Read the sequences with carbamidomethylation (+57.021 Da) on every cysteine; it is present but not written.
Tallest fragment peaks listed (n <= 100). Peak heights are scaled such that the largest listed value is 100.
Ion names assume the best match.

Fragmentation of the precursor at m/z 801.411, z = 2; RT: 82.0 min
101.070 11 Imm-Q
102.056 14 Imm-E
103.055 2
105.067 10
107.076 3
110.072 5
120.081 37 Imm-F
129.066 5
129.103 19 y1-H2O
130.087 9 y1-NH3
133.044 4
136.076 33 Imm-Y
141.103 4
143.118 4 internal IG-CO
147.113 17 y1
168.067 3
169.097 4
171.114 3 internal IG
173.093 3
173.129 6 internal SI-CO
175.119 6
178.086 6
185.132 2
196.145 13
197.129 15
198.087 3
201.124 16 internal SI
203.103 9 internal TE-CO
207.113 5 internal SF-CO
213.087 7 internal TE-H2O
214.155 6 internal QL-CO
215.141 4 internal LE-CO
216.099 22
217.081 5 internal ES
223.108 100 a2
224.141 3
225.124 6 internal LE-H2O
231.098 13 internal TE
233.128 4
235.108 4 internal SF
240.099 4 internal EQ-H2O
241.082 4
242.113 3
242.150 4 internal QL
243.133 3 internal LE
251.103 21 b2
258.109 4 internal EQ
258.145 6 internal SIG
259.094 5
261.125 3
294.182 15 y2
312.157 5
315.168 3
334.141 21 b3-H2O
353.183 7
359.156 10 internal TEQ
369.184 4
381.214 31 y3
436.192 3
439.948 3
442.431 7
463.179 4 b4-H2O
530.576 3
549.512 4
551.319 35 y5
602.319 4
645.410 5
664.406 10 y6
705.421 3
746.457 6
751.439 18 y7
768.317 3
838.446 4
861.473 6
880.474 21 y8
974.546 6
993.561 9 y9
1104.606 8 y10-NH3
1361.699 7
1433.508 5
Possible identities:
* SYTEQLESIGISFK [near certain, 99%]
Molecular formula: C72H112N16O25
Theoretical neutral mass: 1600.7985 Da
Matched intensity: 71%
Protein: Flavodoxin-like domain-containing protein (HMPREF9195_01454, A0AA87NLP7)
Residues: 61-74
Order not fixed by the main ion series: S1-Y2, T3-Q5, G10-I11

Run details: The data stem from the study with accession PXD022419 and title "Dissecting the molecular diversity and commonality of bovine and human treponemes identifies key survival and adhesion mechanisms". Sample details: organism: Treponema sp. T19; material: cell pellet. enzyme=trypsin. Instrument for these spectra: Q Exactive.